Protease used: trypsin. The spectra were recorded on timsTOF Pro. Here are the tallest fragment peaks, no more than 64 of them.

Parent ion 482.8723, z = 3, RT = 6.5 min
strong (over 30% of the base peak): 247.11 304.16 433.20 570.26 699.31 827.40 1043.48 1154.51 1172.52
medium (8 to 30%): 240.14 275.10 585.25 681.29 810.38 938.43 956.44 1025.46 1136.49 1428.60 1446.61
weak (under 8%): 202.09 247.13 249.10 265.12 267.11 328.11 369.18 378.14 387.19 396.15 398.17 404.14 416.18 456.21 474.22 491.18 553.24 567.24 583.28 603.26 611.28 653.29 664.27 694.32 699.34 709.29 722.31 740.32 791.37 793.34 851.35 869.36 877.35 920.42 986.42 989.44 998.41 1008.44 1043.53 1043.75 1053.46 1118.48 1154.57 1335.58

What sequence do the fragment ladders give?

The precursor at m/z 482.8723 with charge 3+ has a neutral mass of 1445.595 Da.

Beginning at water plus a proton (19.018), read the y ions from the C-terminus:
y2 304.16: +285.14 = a mass that would fit E + R, or V + W
y3 433.20: +129.04 = E
y4 570.26: +137.06 = H
y5 699.31: +129.05 = E
y6 827.40: +128.09 = K
y7 956.44: +129.04 = E
y8 1043.48: +87.04 = S
y9 1172.52: +129.04 = E
y10 1335.58: +163.06 = Y
Subtract the last y ion from the whole peptide (MH+): 111.02 = a gap that this step does not resolve

Starting from a proton (1.007), the b series reads from the N-terminus:
b2 275.10: +274.09 = a mass that would fit C(+57.02) + N
b3 404.14: +129.04 = E
b4 491.18: +87.04 = S
b(n) 877.35: +386.17 = a gap that this step does not resolve

Partial sequence: <gap 111.02>YESEKEHE<gap 285.14>.

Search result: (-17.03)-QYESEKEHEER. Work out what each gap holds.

111.02 = (-17.03)-Q (calculated 111.032)
285.14 = ER (calculated 285.144)
Total: 1445.606 Da calculated, 1445.595 Da from the precursor.

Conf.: firm, 99%
Ions assigned:
| m/z | ion |
|---|---|
| 304.16 | y2 |
| 433.20 | y3 |
| 570.26 | y4 |
| 699.31 | y5 |
| 827.40 | y6 |
| 956.44 | y7 |
| 1043.48 | y8 |
| 1172.52 | y9 |
| 1335.58 | y10 |
| 275.10 | b2 |
| 404.14 | b3 |
| 491.18 | b4 |
| 877.35 | b7 |
| 416.18 | y3-NH3 |
| 553.24 | y4-NH3 |
| 681.29 | y5-H2O |
| 810.38 | y6-NH3 |
| 938.43 | y7-H2O |
| 1025.46 | y8-H2O |
| 1154.51 | y9-H2O |
| 247.11 | a2 |
| 1446.61 | prec |
| 249.10 | EH-H2O internal |
| 267.11 | EH internal |
| 369.18 | EKE-H2O internal |
| 378.14 | EHE-H2O internal |
| 387.19 | EKE internal |
| 396.15 | EHE internal |
| 474.22 | ESEK internal |